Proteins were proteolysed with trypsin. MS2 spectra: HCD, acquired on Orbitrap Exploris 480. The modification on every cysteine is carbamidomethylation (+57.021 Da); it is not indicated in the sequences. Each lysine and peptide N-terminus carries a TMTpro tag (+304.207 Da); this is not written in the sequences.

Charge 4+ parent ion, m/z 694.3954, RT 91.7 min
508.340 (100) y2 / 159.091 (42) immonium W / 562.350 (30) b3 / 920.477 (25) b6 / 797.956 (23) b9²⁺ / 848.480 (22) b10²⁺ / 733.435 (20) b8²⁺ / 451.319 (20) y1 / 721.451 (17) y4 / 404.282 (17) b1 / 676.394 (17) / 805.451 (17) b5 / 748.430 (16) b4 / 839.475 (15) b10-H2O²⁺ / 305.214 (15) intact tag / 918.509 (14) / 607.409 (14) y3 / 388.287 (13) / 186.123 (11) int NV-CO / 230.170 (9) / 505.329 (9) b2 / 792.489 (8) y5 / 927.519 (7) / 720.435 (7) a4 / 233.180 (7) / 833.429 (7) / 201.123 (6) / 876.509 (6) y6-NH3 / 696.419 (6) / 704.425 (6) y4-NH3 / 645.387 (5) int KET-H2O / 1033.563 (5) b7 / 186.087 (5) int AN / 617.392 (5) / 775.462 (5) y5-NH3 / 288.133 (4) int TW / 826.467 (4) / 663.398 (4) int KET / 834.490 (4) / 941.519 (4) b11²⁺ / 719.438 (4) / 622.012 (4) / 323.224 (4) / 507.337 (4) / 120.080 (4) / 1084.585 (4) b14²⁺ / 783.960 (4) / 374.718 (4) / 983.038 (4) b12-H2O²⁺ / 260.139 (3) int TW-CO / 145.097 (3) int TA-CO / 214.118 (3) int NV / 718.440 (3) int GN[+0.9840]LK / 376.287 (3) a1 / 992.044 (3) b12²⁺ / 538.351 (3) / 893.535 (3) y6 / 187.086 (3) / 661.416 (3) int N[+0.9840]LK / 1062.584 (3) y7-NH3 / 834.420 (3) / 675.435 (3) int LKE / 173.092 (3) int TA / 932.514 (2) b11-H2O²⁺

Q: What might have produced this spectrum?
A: VTGWGN[+0.9840]LKETWTANVGK, 0.99